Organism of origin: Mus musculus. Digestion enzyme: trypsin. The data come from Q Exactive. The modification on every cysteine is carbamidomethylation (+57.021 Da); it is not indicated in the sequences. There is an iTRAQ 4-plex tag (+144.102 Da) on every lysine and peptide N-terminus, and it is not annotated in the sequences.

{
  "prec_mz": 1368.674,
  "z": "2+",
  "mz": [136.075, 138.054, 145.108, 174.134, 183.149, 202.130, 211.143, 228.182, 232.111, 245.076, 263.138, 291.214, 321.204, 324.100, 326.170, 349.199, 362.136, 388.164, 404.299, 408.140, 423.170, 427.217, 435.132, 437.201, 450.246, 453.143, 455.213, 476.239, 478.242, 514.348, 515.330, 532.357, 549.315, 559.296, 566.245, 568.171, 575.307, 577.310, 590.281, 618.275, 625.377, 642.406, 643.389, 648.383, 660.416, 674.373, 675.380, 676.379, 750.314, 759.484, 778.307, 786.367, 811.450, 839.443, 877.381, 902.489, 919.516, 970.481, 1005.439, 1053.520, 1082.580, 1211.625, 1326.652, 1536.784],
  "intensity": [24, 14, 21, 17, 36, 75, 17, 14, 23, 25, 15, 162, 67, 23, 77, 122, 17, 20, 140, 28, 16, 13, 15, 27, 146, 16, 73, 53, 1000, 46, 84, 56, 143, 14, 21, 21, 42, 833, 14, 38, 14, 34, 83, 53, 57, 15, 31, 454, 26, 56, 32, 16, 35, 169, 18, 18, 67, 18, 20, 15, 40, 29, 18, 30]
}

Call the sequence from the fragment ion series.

The precursor at m/z 1368.674, charge 2+, has a neutral mass of 2735.333 Da.

From a start of water plus a proton (19.018), the y ions read from the C-terminal end:
y1 291.214: +272.196 = K(+144.10)
y2 404.299: +113.085 = L/I
y3 532.357: +128.058 = Q
y4 660.416: +128.059 = Q
y5 759.484: +99.068 = V
y6 919.516: +160.032 = C(+57.02)
y7 1082.580: +163.064 = Y
y8 1211.625: +129.045 = E
y9 1326.652: +115.027 = D
y11 1536.784: +210.132 = a gap that fits L/I + P (order open)
The last y ion falls 1199.56 short of MH+, which corresponds to residues left unassigned

Series: b; read from: N-terminus; start: a proton (1.007):
b1 202.130: +201.123 = G with the terminal +144.10
b2 349.199: +147.069 = F
b3 478.242: +129.043 = E
b4 577.310: +99.068 = V
b5 676.379: +99.069 = V
b6 839.443: +163.064 = Y
b7 970.481: +131.038 = M

Given the precursor mass, the b ion at 970.481 and the y ion at 1536.784 break bonds that are 230.08 apart: a gap that fits E + T (order open)

Sequence with mass gaps: GFEVVYM[230.08][210.132]DEYCVQQLK. L = Leu or Ile.

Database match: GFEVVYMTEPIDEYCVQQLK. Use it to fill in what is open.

The gap of 230.08 is TE, calculated 230.090.
The gap of 210.132 is PI, calculated 210.137.
Whole peptide: calculated 2735.343 Da, measured 2735.333.

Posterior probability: 0.99
Fragment assignments:
- Imm-Y, 136.075
- intact tag, 145.108
- a1, 174.134
- internal-PI-CO, 183.149
- b1, 202.130
- internal-PI, 211.143
- internal-DE, 245.076
- internal-VY, 263.138
- y1, 291.214
- a2, 321.204
- internal-YC, 324.100
- internal-PID, 326.170
- b2, 349.199
- internal-MTE, 362.136
- internal-CVQ, 388.164
- y2, 404.299
- internal-DEY, 408.140
- internal-YCV, 423.170
- internal-EYC-H2O, 435.132
- a3, 450.246
- internal-EYC, 453.143
- internal-EPID, 455.213
- b3, 478.242
- y3-H2O, 514.348
- y3-NH3, 515.330
- y3, 532.357
- a4, 549.315
- b4-H2O, 559.296
- internal-DEYC, 568.171
- b4, 577.310
- internal-PIDEY, 618.275
- y4-H2O, 642.406
- y4-NH3, 643.389
- a5, 648.383
- y4, 660.416
- b5, 676.379
- y5, 759.484
- internal-PIDEYC, 778.307
- a6, 811.450
- b6, 839.443
- y6-NH3, 902.489
- y6, 919.516
- b7, 970.481
- b8-H2O, 1053.520
- y7, 1082.580
- y8, 1211.625
- y9, 1326.652
- y11, 1536.784